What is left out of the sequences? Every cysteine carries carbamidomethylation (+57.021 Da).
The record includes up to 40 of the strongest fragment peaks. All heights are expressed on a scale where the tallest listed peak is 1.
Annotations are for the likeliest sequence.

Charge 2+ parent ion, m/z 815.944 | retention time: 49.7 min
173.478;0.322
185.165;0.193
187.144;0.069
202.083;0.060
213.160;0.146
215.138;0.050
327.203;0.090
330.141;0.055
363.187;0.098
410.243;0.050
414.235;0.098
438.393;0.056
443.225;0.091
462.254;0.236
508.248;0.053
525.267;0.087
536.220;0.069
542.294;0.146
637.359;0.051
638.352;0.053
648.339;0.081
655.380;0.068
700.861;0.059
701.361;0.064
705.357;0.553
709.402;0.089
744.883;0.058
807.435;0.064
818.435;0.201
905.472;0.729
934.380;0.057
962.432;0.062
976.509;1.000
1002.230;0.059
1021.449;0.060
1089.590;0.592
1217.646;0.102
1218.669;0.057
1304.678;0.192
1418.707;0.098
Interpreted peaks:
a_2 185.17
int(NS) 202.08
b_2 213.16
b_3 327.20
int(NSQ) 330.14
y_3 363.19
b_4 414.24
int(LNSQ) 443.23
y_4 462.25
b_5-NH3 525.27
b_5 542.29
b_6-H2O 637.36
b_6-NH3 638.35
y_5 648.34
b_6 655.38
y_13-H2O++ 700.86
y_13-NH3++ 701.36
y_6 705.36
parent-NH3++ 807.44
y_7 818.44
y_8 905.47
y_9 976.51
y_10 1089.59
y_11 1217.65
y_12 1304.68
y_13 1418.71
Call: VLNSQLASLGWVESK
ID confidence: confident
Molecular formula: C73H119N19O23; Theoretical neutral mass: 1629.8726 Da; Intensity explained: 82%; Cleavages seen: 11 of 14; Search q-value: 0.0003; Protein match: Nucleoporin NSP1 (nsp1, B6K209); Order taken from the database: V1-L2, E13-K15

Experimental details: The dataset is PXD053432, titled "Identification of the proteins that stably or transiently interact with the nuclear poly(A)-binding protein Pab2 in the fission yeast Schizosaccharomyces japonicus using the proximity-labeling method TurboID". This sample is of Schizosaccharomyces japonicus origin. The digest was prepared with trypsin. Acquired on Orbitrap Fusion with HCD.